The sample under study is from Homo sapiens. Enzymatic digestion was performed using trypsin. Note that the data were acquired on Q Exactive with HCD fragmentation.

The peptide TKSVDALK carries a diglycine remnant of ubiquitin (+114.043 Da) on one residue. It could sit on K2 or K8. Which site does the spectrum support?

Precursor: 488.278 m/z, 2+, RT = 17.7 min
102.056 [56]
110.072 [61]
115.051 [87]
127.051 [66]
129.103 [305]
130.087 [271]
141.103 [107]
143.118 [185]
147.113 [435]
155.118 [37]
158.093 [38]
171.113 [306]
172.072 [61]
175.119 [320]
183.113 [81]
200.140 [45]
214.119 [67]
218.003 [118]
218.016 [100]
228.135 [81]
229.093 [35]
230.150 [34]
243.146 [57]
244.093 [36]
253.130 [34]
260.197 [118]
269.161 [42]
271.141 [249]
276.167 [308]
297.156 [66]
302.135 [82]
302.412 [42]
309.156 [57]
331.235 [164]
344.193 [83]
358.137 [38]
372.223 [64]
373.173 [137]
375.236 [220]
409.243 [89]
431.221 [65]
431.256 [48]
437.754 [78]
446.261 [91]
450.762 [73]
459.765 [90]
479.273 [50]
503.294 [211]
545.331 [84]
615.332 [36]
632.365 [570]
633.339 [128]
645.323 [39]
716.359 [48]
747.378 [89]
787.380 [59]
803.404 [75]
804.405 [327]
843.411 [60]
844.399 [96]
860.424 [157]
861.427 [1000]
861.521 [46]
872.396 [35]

Modification at K2 explains y1 at 147.113, y3 at 331.235 and y6 at 632.365; modification at K8 does not. The answer is K2, corresponding to TK(gg)SVDALK.

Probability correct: 0.99
Interpreted peaks:
y1	147.113
y2	260.197
y3	331.235
y4	446.261
y5	545.331
y6	632.365
y7^2	437.754
b2	344.193
b3	431.221
b5	645.323
b6	716.359
y1-H2O	129.103
y1-NH3	130.087
y6-NH3	615.332
parent-H2O^2	479.273
internal-SVD	302.135
internal-SVDA	373.173